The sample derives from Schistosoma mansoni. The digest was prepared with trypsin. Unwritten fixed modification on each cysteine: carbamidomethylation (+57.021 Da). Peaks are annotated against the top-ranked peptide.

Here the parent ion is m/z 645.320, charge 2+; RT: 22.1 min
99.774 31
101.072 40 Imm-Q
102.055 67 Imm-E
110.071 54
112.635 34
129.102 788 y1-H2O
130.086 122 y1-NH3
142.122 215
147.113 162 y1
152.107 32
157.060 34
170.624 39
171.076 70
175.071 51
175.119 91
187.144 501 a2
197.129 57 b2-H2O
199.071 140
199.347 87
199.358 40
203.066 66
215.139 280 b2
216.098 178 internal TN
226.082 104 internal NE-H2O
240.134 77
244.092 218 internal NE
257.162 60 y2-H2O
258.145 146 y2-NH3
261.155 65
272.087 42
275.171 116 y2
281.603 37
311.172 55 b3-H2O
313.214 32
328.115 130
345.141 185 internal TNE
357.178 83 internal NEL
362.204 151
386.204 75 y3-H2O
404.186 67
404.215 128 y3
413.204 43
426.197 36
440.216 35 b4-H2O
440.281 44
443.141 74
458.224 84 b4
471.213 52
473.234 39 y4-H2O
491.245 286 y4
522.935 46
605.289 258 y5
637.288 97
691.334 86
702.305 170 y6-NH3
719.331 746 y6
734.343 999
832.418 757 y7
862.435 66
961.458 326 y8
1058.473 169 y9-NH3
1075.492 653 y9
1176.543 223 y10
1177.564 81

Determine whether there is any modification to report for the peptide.
Negative.

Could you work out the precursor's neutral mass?
Mass (neutral) 1288.625 Da, computed as (m/z − 1.00728) × 2.

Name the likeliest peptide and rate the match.
ITNELNNSEQK (very high, 99%)

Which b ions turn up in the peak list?
b2 and b4.

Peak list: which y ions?
y1, y2, y3, y4, y5, y6, y7, y8, y9 and y10.

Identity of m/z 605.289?
The annotation at m/z 605.289 is y5, which stands for the last 5 residues (NSEQK), charge 1+.